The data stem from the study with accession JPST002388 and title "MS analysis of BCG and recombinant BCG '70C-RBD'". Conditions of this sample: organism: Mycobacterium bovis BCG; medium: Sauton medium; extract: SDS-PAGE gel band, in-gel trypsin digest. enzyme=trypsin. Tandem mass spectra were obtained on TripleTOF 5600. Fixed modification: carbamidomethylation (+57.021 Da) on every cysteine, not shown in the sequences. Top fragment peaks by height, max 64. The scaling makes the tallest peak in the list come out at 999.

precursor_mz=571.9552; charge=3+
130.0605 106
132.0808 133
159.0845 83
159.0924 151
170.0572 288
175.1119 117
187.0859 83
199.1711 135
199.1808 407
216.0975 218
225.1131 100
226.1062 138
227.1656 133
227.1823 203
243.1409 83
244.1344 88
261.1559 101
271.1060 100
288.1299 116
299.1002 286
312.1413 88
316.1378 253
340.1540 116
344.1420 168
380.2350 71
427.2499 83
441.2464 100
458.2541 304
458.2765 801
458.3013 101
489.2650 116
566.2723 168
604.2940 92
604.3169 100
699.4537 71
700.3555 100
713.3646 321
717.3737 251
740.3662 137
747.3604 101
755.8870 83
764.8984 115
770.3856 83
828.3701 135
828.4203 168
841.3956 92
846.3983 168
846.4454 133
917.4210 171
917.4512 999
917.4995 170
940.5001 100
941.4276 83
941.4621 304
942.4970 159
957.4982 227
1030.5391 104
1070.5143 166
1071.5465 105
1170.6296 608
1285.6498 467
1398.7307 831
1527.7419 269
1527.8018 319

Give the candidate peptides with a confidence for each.
WELDGRPLSSDPVSR - 0.99

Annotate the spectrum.
159.0924  imm(W)
288.1299  a2
441.2464  y4-NH3
458.2765  y4
566.2723  p-NH3+++
747.3604  y7
755.8870  y14-NH3++
770.3856  b14++
957.4982  y9
1170.6296  y11
1285.6498  y12
1398.7307  y13
1527.8018  y14

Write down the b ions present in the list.
b14.